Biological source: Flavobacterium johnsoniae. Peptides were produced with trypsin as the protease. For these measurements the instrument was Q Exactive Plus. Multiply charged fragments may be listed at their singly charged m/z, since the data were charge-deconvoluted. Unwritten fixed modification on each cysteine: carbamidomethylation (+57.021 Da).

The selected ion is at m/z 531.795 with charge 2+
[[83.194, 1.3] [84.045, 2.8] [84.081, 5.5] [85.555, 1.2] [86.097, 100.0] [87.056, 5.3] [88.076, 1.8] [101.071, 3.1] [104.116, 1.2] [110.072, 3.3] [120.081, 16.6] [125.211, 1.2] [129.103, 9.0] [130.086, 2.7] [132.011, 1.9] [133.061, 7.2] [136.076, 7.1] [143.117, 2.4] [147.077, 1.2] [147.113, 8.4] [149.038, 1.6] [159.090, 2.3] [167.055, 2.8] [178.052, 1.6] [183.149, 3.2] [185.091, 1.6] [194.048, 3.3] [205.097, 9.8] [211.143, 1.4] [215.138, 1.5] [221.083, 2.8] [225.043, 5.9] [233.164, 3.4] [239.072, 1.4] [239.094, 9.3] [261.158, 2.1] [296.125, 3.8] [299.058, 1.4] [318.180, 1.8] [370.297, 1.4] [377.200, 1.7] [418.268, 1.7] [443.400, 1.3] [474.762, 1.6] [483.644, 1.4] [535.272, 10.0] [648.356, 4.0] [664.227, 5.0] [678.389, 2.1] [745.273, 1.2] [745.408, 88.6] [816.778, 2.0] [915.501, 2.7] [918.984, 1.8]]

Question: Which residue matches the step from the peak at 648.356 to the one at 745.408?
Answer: Spacing 97.052 -> proline (P), residue mass 97.053.

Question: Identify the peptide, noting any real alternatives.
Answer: FGIPLSATEK
Conf.: 99%

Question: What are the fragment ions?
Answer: y1 at 147.113, y3 at 377.200, y5 at 535.272, y6 at 648.356, y7 at 745.408, b2 at 205.097, b3 at 318.180, y1-H2O at 129.103, y1-NH3 at 130.086, int. IP-CO at 183.149, int. IP at 211.143, immonium E-H2O at 84.045, immonium K-NH3 at 84.081, immonium L/I at 86.097, immonium F at 120.081

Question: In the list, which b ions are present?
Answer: b2 and b3.

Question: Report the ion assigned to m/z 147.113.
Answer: What appears at m/z 147.113 is y1, namely the last residue (K), charge 1+.

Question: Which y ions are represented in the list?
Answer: y1, y3, y5, y6 and y7.

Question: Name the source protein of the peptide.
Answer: Cytochrome c peroxidase (SAMN05444388_102589, A0A1M6WM85), residues 314 to 323.